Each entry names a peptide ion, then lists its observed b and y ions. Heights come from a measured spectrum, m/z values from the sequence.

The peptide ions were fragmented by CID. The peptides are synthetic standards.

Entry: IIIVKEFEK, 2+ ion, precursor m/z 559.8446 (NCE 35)
227.175 267 b2
276.155 7 y2
284.215 1 b5^2
340.259 132 b3
390.219 14 y6^2
422.271 1 b7^2
423.224 66 y3
439.328 47 b4
446.761 999 y7^2
486.792 3 b8^2
503.303 333 y8^2
552.266 107 y4
567.423 4 b5
680.361 291 y5
696.465 50 b6
779.430 458 y6
843.534 21 b7
892.514 961 y7
972.576 93 b8
1005.598 20 y8

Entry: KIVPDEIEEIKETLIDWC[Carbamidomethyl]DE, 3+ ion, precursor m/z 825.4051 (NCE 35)
242.186 1 b2
263.087 6 y2
277.171 1 b5^2
341.255 19 b3
398.234 1 b7^2
423.118 55 y3
438.307 1 b4
527.277 3 b9^2
553.334 3 b5
583.819 3 b10^2
609.197 39 y4
647.866 5 b11^2
654.792 3 y10^2
682.377 5 b6
711.334 8 y11^2
712.388 31 b12^2
724.224 309 y5
762.911 79 b13^2
775.856 7 y12^2
795.461 12 b7
819.453 1 b14^2
837.308 37 y6
840.377 3 y13^2
875.995 999 b15^2
896.919 1 y14^2
924.504 11 b8
933.509 152 b16^2
950.392 28 y7
961.440 5 y15^2
1018.954 8 y16^2
1026.549 163 b17^2
1051.440 12 y8
1053.546 12 b9
1067.480 15 y17^2
1106.564 100 b18^2
1117.015 13 y18^2
1164.077 63 b19^2
1166.630 42 b10
1173.557 7 y19^2
1180.483 10 y9
1294.725 1 b11
1308.578 6 y10
1421.662 1 y11
1423.768 1 b12
1524.816 1 b13
1550.704 1 y12

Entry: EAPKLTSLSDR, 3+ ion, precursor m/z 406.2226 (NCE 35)
175.119 24 y1
189.093 71 y3^2
201.087 36 b2
245.635 214 y4^2
289.151 330 y5^2
290.146 79 y2
320.687 8 b6^2
339.674 304 y6^2
377.178 999 y3
396.217 29 y7^2
420.745 15 b8^2
426.235 1 b4
460.264 77 y8^2
464.261 14 b9^2
490.262 217 y4
508.790 239 y9^2
539.319 1 b5
577.294 209 y5
640.366 8 b6
678.342 3 y6
727.398 3 b7

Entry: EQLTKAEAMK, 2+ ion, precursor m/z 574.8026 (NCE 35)
258.108 235 b2
275.139 4 y5^2
278.153 139 y2
336.190 7 b6^2
349.190 451 y3
371.193 85 b3
389.710 71 y7^2
436.230 98 b8^2
446.252 302 y8^2
472.240 50 b4
478.233 178 y4
501.750 387 b9^2
510.281 729 y9^2
549.270 661 y5
600.335 23 b5
671.372 97 b6
677.365 409 y6
778.413 987 y7
800.415 265 b7
871.452 101 b8
891.497 999 y8
1002.492 331 b9
1019.555 11 y9

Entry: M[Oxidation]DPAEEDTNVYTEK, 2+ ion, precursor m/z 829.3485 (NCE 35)
263.070 27 b2
276.155 9 y2
360.122 11 b3
377.203 60 y3
431.159 36 b4
485.230 1 y8^2
540.266 165 y4
549.751 1 y9^2
560.202 88 b5
614.272 2 y10^2
639.335 40 y5
649.791 4 y11^2
689.245 182 b6
698.317 999 y12^2
753.378 49 y6
755.831 14 y13^2
804.272 41 b7
854.425 87 y7
905.319 19 b8
969.452 167 y8
1019.362 24 b9
1098.495 261 y9
1118.431 109 b10
1227.538 122 y10
1281.494 55 b11
1298.575 32 y11
1382.542 11 b12
1395.627 210 y12
1510.654 7 y13
1511.584 19 b13

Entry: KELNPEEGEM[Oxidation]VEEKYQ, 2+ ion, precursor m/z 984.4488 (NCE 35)
310.140 57 y2
371.229 37 b3
438.235 101 y3
449.219 3 b8^2
485.272 71 b4
536.237 5 y8^2
564.747 4 y9^2
567.277 122 y4
582.325 9 b5
587.258 12 b10^2
629.269 3 y10^2
636.792 5 b11^2
696.320 84 y5
701.314 20 b12^2
711.367 115 b6
742.316 61 y12^2
765.835 63 b13^2
795.388 51 y6
799.338 24 y13^2
829.883 96 b14^2
840.410 227 b7
855.880 10 y14^2
897.431 147 b8
911.414 999 b15^2
920.401 79 y15^2
942.424 70 y7
1026.474 108 b9
1071.466 16 y8
1128.488 185 y9
1173.509 60 b10
1257.530 79 y10
1272.578 137 b11
1386.573 17 y11
1401.620 210 b12
1483.626 285 y12
1530.663 202 b13
1597.669 59 y13
1658.758 64 b14
1710.753 29 y14
1821.821 2 b15
1839.795 11 y15

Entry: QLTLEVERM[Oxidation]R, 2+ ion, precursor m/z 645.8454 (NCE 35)
242.150 207 b2
322.154 234 y2
343.198 457 b3
353.687 205 y5^2
418.208 185 y6^2
456.282 126 b4
474.750 158 y7^2
478.255 999 y3
485.272 132 b8^2
525.274 216 y8^2
581.816 581 y9^2
585.324 363 b5
684.393 113 b6
706.366 347 y5
813.435 407 b7
835.409 132 y6
948.493 45 y7
969.536 252 b8
1049.541 168 y8
1116.572 393 b9
1162.625 56 y9

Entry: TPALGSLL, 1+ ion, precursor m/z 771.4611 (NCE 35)
245.186 9 y2
270.145 78 b3
332.218 7 y3
383.229 198 b4
389.239 17 y4
440.250 142 b5
502.324 337 y5
527.282 252 b6
573.361 119 y6
640.366 999 b7
670.413 79 y7

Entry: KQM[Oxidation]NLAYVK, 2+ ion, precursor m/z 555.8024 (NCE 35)
246.181 336 y2
257.161 78 b2
297.186 7 y5^2
316.165 4 b5^2
351.684 81 b6^2
404.196 73 b3
409.245 449 y3
427.726 40 y7^2
433.215 100 b7^2
480.282 326 y4
482.750 789 b8^2
491.755 731 y8^2
518.239 70 b4
593.366 87 y5
631.323 87 b5
702.360 355 b6
707.409 255 y6
854.444 565 y7
865.424 926 b7
964.492 999 b8
982.503 852 y8

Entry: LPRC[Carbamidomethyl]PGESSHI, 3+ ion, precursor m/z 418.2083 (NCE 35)
132.102 18 y1
184.126 2 b3^2
211.144 26 b2
222.116 5 y4^2
264.142 33 b4^2
269.161 26 y2
286.637 16 y5^2
312.668 22 b5^2
315.148 7 y6^2
341.179 161 b6^2
356.193 33 y3
363.674 86 y7^2
367.245 11 b3
405.700 263 b7^2
443.225 193 y4
449.216 16 b8^2
492.732 1 b9^2
521.740 231 y9^2
527.276 63 b4
561.261 383 b10^2
570.267 999 y10^2
572.267 103 y5
624.329 3 b5
629.289 39 y6
681.350 13 b6
726.342 8 y7
810.393 5 b7
984.457 2 b9

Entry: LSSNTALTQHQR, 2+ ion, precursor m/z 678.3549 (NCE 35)
201.123 7 b2
288.155 4 b3
303.178 71 y2
391.717 8 y6^2
402.198 24 b4
427.236 21 y7^2
440.236 141 y3
477.759 20 y8^2
503.246 27 b5
527.270 1 b10^2
534.781 77 y9^2
568.295 100 y4
574.283 23 b6
578.297 274 y10^2
591.299 13 b11^2
621.813 158 y11^2
669.343 999 y5
687.367 13 b7
782.427 260 y6
788.415 12 b8
853.464 182 y7
916.473 33 b9
954.512 90 y8
1053.532 67 b10
1068.554 30 y9
1155.587 14 y10
1181.591 51 b11
1242.619 3 y11

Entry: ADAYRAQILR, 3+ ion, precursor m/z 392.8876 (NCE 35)
144.605 1 y2^2
175.119 19 y1
187.071 170 b2
201.147 17 y3^2
258.108 46 b3
265.176 5 y4^2
288.203 35 y2
289.140 16 b5^2
300.695 21 y5^2
378.746 254 y6^2
401.287 60 y3
421.172 12 b4
445.230 15 b8^2
460.277 244 y7^2
495.796 999 y8^2
501.772 8 b9^2
529.346 8 y4
553.309 234 y9^2
577.273 1 b5
600.383 12 y5
648.310 2 b6
776.369 3 b7

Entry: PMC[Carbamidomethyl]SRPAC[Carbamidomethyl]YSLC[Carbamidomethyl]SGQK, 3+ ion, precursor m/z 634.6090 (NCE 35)
229.101 340 b2
275.171 150 y2
290.131 205 y5^2
316.636 103 b5^2
332.193 108 y3
365.162 14 b6^2
389.131 373 b3
390.189 124 y7^2
400.681 164 b7^2
419.225 288 y4
471.721 64 y8^2
476.163 129 b4
480.696 489 b8^2
562.228 521 b9^2
579.255 999 y5
587.255 189 y10^2
605.744 497 b10^2
662.286 157 b11^2
692.340 378 y6
713.832 288 y12^2
729.317 85 b6
779.372 812 y7
785.817 58 b13^2
800.354 189 b7
814.328 160 b14^2
878.357 428 b15^2
942.435 258 y8
960.385 47 b8
1102.466 65 y9
1123.448 107 b9
1173.503 47 y10
1210.480 18 b10
1270.555 91 y11
1627.648 4 b14